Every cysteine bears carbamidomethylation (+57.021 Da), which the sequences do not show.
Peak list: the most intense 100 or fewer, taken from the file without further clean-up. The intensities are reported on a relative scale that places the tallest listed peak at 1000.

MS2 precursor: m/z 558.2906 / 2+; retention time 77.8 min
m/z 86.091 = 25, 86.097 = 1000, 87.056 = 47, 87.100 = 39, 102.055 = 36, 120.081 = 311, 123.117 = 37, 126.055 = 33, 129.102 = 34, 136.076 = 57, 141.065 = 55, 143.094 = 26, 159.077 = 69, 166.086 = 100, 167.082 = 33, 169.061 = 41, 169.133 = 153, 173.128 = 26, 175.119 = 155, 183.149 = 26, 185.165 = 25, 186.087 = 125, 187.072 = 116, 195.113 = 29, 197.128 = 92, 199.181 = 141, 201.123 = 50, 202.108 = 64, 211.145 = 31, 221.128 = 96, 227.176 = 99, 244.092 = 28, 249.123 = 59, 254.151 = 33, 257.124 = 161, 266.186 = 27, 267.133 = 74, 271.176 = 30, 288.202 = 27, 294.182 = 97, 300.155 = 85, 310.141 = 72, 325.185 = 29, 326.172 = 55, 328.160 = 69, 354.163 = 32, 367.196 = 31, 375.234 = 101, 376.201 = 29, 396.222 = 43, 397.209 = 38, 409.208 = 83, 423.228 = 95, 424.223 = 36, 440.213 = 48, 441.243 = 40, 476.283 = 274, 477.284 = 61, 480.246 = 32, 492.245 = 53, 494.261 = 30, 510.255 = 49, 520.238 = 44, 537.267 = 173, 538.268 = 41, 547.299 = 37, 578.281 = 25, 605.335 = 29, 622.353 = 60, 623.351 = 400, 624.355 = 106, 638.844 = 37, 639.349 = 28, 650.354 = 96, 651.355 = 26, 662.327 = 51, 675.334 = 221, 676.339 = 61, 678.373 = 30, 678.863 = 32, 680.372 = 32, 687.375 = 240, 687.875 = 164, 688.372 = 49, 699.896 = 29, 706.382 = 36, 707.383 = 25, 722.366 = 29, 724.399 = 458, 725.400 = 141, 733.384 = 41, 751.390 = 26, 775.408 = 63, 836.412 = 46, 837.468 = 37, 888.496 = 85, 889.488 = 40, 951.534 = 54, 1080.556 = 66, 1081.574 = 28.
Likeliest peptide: GQALAPPDVTF [0.75]
Marked peaks: imm. L/I at 86.097, imm. L/I isotope at 87.100, imm. F at 120.081, y1 at 166.086, b2-NH3 at 169.061, b2 at 186.087, y2-H2O at 249.123, b3 at 257.124, y2 at 267.133, int(PPD) at 310.141, int(PPDV) at 409.208, b5-NH3 at 424.223, b5 at 441.243, int(PPDVT) at 510.255, y5 at 578.281, y6 at 675.334, y6 isotope at 676.339

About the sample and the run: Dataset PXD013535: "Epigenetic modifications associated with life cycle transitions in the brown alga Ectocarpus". The sample under study is from Ectocarpus siliculosus. Experimental condition: strain: Ec32; material: histones from isolated nuclei; extract: acid-extracted histones, SDS-PAGE gel band, protease digest. The peptides result from digestion with trypsin. Mass spectrometer Q Exactive HF-X, fragmentation HCD.